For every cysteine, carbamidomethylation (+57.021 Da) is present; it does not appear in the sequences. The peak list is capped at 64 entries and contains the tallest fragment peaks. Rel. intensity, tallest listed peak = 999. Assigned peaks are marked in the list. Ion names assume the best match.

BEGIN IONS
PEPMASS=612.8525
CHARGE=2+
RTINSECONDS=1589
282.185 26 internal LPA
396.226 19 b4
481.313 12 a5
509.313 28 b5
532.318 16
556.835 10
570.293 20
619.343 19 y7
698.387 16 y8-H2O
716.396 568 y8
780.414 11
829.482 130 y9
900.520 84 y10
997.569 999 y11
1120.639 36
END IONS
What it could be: {"NLPALPSSGLGAK": 0.99}
Mods: none
Precursor error: +2.5 ppm
Explained intensity: 95%
Cleavages seen: 5 of 12
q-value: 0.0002
Order not fixed by the main ion series: N1-L2, S7-K13

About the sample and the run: Species: Phytophthora nicotianae. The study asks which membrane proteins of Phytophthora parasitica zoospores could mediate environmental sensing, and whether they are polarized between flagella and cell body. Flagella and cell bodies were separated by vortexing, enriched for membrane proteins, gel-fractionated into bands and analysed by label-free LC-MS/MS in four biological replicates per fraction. The protease used was trypsin. The mass spectrometer used for acquisition was timsTOF Pro.